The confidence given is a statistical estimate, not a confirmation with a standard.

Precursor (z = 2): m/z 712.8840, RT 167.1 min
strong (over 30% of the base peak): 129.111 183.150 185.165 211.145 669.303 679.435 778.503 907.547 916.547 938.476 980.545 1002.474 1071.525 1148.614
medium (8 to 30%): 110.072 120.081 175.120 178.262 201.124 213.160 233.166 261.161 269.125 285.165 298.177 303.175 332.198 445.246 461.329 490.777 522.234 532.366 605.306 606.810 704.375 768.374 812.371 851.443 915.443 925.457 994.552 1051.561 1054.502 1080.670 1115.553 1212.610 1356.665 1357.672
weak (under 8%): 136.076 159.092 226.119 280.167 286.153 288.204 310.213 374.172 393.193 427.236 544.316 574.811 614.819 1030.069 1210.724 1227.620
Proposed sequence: VLPISFVFEAM(ox)R - tentative / VIPISFVFEAM(ox)R - tentative
Ion assignments for the leading candidate:
mz,ion
1002.47,y8
938.48,y8-CH4SO
1148.61,y10-CH4SO
185.17,a2
669.30,y5
175.12,y1
1212.61,y10
768.37,y6
606.81,y10^2
915.44,y7
298.18,internal-PIS
120.08,F immonium
851.44,y7-CH4SO
213.16,b2
1115.55,y9
605.31,y5-CH4SO
704.38,p-NH3^2
1051.56,y9-CH4SO
445.25,internal-PISF
522.23,y4
544.32,internal-PISFV
574.81,y10-CH4SO^2
310.21,b3
280.17,internal-PIS-H2O
393.19,y3

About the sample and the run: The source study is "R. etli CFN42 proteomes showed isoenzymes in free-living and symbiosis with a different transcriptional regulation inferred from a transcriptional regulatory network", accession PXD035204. The sample was taken from Rhizobium etli CFN 42. Recorded for this sample: strain: CFN42; material: free-living cells; setting: free-living culture; time: 6 h growth; medium: minimal medium with ammonium chloride and succinate. Digestion: trypsin. Data were collected with HCD fragmentation on LTQ.